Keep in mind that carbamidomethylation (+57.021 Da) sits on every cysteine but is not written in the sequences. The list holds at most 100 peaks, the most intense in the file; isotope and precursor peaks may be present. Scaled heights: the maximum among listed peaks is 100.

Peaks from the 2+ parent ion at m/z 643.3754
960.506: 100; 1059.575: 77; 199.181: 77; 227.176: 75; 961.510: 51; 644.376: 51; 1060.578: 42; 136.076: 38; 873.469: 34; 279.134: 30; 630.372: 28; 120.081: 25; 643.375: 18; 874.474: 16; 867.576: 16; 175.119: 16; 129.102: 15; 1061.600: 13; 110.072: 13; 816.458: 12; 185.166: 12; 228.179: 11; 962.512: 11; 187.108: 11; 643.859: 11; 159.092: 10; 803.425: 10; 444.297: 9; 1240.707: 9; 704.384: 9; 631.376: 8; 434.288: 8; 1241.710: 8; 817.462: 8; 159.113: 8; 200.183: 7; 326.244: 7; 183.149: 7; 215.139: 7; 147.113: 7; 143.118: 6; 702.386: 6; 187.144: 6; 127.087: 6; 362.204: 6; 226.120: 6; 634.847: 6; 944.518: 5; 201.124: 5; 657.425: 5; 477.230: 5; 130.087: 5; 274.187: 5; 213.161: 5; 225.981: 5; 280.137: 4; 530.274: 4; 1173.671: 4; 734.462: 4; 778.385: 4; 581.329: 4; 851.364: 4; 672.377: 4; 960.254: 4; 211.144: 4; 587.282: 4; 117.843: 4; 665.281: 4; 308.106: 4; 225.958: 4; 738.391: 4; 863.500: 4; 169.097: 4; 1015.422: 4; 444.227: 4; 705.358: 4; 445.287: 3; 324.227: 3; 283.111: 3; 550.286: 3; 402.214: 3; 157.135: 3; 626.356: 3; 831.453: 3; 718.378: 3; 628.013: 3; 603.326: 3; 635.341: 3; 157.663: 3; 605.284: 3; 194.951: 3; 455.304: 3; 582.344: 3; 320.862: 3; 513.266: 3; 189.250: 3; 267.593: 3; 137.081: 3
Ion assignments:
ion	m/z
immonium W	159.092
internal-VS-28	159.113
internal-VS-18	169.097
y1	175.119
internal-LV-28	185.166
internal-VS	187.108
a2	199.181
a2 M+1	200.183
internal-LV	213.161
b2	227.176
b2 M+1	228.179
y2	274.187
b3	326.244
y4	444.297
y5	630.372
y5 M+1	631.376
precursor^2	643.375
y6	816.458
y6 M+1	817.462
y7	873.469
y7 M+1	874.474
y8	960.506
y8 M+1	961.510
y8 M+2	962.512
y9	1059.575
y9 M+1	1060.578
Peptide call: LLVSGWWGLVR
How sure: 99%
Modified residues: none
Elemental formula: C63H96N16O13
Calculated monoisotopic mass: 1284.7343 Da
Explained intensity: 57%
Backbone bonds with an ion: 8 of 10
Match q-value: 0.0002

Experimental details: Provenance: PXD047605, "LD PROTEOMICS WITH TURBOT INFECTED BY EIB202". The sample is from Scophthalmus maximus. The protease used was trypsin. Instrument = Q Exactive HF; fragmentation = HCD.